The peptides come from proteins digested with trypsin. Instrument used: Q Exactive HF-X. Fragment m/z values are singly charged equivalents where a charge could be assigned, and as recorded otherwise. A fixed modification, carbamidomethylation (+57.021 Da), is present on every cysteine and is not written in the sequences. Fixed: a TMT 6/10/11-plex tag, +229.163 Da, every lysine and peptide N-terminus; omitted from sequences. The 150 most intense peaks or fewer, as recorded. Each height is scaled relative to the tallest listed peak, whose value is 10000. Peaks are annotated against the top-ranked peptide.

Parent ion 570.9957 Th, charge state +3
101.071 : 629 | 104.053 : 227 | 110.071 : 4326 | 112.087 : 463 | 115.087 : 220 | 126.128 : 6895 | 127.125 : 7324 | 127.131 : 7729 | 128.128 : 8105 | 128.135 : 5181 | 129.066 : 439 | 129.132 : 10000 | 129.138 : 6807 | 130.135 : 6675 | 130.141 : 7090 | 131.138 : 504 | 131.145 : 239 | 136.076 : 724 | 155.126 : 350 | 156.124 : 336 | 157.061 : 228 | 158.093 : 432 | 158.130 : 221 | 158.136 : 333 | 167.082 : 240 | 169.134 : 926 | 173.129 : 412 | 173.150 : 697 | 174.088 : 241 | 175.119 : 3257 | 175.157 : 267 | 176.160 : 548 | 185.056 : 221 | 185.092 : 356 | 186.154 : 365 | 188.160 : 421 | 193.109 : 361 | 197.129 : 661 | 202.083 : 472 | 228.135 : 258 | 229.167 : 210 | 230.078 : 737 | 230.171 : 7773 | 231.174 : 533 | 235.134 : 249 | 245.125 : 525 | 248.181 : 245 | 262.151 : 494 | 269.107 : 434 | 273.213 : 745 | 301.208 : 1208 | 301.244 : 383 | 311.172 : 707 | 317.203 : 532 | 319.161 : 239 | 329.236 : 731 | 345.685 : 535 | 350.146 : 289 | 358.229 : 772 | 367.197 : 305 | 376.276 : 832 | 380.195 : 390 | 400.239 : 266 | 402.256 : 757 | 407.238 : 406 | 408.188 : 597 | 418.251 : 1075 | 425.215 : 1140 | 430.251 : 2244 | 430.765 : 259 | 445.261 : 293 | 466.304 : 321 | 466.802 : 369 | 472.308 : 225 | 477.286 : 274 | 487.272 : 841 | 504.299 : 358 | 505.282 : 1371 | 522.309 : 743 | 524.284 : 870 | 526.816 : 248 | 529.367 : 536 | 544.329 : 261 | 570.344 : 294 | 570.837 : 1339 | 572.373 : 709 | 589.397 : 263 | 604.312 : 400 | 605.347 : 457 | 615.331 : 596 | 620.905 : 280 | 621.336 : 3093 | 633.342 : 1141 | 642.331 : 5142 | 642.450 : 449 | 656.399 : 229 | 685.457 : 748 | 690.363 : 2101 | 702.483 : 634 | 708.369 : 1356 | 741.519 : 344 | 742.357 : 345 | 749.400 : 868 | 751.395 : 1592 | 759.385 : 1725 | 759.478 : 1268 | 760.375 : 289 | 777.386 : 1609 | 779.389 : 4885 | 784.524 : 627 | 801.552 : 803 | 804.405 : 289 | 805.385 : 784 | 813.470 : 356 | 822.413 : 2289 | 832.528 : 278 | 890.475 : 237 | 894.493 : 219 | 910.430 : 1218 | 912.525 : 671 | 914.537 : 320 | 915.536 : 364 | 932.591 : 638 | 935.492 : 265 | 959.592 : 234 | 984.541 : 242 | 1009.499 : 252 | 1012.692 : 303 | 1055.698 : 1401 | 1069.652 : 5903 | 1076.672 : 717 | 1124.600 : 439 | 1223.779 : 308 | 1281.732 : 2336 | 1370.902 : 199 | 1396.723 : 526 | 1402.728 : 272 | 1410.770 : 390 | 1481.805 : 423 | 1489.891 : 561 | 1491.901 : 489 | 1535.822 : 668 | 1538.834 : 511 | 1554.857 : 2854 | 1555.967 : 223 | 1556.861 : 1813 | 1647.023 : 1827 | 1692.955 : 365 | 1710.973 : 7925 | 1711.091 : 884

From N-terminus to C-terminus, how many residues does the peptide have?
It has 11 residues.

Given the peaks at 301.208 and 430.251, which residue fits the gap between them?
The interval measures 129.043 and matches glutamate (E), residue mass 129.043.

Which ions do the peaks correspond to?
104.053 = imm M, 110.071 = imm H, 112.087 = imm R-NH3, 126.128 = tag reporter, 127.125 = tag reporter, 127.131 = tag reporter, 128.128 = tag reporter, 128.135 = tag reporter, 129.132 = tag reporter, 129.138 = tag reporter, 130.135 = tag reporter, 130.141 = tag reporter, 131.138 = tag reporter, 131.145 = tag reporter, 158.093 = y1-NH3, 175.119 = y1, 230.171 = cleaved tag, 231.174 = cleaved tag M+1, 273.213 = a1, 301.208 = b1, 350.146 = int(PDH), 402.256 = a2, 430.251 = b2, 466.802 = y6(2+), 526.816 = y7-NH3(2+), 589.397 = y3, 642.331 = b4, 685.457 = y4-NH3, 702.483 = y4, 751.395 = a5, 779.389 = b5, 784.524 = y5-NH3, 801.552 = y5, 910.430 = b6, 932.591 = y6, 1009.499 = b7, 1069.652 = y7, 1281.732 = y9, 1410.770 = y10, 1710.973 = prec

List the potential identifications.
  AEPDHMVLGKR - secure, 99%